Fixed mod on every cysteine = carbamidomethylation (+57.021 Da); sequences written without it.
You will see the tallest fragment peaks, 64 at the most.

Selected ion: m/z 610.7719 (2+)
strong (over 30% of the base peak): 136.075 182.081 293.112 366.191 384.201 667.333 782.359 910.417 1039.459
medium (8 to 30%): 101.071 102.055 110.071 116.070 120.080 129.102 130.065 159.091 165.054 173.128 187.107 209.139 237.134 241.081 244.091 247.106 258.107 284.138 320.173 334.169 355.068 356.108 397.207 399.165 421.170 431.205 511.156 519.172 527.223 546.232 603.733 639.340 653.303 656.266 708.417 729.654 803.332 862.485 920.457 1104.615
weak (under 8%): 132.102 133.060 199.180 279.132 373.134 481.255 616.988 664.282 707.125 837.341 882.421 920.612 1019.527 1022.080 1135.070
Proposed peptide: HVFPWDQEY, probability 99%
Modifications: none | Molecular formula: C59H73N13O16 | Precursor error: -0.5 ppm | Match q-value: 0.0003 | Protein: Peroxisomal ATPase PEX1 (PEX1, O43933) | Measured neutral mass: 1219.529 Da | Stretches of unproven order: H1-V2
Annotated peaks: y1 (182.081); y6 (837.341); b2 (237.134); b3 (384.201); b4 (481.255); b5 (667.333); b5 2+ (334.169); b6 (782.359); b7 (910.417); b8 (1039.459); y2-H2O (293.112); y3-H2O (421.170); b3-H2O (366.191); a2 (209.139); a5 (639.340); a7 (882.421); int. DQ (244.091); int. QE (258.107); int. PW (284.138); int. DQE (373.134); int. PWD (399.165); int. FPW (431.205); int. PWDQ (527.223); int. FPWD (546.232); int. PWDQE (656.266); Imm-Q (101.071); Imm-E (102.055); Imm-H (110.071); Imm-F (120.080); Imm-Y (136.075); Imm-W (159.091)

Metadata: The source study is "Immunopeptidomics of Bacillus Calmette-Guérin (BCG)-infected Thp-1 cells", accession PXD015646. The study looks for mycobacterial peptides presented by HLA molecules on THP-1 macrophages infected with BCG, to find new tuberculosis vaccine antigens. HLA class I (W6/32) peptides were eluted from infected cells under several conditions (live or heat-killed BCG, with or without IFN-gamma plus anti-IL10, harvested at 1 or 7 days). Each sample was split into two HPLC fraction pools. Experimental condition: organism: Homo sapiens infected with Mycobacterium bovis BCG; strain: THP-1; material: macrophage-like cells (PMA-differentiated); treatment: infection with BCG-GFP; extract: HLA class I-bound peptides (W6/32 immunoprecipitation); fraction: pooled odd HPLC fractions. Enzyme field: none; sample not digested. The mass spectrometer was Orbitrap Fusion Lumos.